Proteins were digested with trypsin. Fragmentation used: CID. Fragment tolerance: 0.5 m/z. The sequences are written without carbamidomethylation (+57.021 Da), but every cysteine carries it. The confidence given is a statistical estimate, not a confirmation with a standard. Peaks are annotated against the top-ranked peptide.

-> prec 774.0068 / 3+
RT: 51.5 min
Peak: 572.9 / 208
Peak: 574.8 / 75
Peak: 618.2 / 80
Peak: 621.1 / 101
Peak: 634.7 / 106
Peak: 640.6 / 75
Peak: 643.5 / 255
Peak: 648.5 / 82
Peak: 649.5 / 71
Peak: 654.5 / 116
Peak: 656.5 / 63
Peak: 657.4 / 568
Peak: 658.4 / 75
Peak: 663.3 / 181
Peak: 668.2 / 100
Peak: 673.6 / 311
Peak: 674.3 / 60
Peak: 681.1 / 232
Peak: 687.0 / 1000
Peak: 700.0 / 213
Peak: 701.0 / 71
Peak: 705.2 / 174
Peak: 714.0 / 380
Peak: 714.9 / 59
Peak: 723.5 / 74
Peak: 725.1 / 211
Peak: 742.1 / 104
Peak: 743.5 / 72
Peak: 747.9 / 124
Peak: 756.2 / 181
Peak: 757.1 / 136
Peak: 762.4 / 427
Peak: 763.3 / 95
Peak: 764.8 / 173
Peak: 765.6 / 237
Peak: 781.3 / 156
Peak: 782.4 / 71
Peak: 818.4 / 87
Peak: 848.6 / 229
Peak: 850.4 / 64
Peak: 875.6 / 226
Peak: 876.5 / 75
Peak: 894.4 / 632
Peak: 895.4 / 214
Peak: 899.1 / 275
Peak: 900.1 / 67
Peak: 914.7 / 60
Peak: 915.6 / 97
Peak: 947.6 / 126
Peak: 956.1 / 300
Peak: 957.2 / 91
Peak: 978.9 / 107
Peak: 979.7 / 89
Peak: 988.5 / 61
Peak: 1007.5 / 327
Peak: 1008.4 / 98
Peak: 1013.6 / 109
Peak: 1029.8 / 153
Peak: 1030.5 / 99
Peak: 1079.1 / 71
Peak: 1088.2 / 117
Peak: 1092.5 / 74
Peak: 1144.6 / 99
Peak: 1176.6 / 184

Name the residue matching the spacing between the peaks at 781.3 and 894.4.
Gap 113.1: leucine or isoleucine (L/I), residue mass 113.1.

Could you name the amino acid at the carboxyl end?
Residue: lysine (K).

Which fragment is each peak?
781.3 is y6, 894.4 is y7, 1007.5 is y8, 1144.6 is y9, 572.9 is y9++, 654.5 is y10++, 848.6 is y13++, 899.1 is y14++, 956.1 is y15++, 687.0 is y16+++, 762.4 is b6, 1013.6 is b8, 1176.6 is b9, 657.4 is b10++, 714.0 is b11++, 850.4 is b13++, 978.9 is b15++, 648.5 is b10-H2O++, 763.3 is b6 M+1, 782.4 is y6 M+1, 895.4 is y7 M+1, 1008.4 is y8 M+1

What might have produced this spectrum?
FDFNTHNHYHIICEQCGK, 99%

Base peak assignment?
What appears at m/z 687.0 is y16+++, namely the last 16 residues (FNTHNHYHIICEQCGK), charge 3+.

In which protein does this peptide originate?
Peroxide-responsive repressor PerR (perR, Q9RQL3), residues 90 to 107.

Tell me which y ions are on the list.
y6, y7, y8, y9, y10, y13, y14, y15 and y16.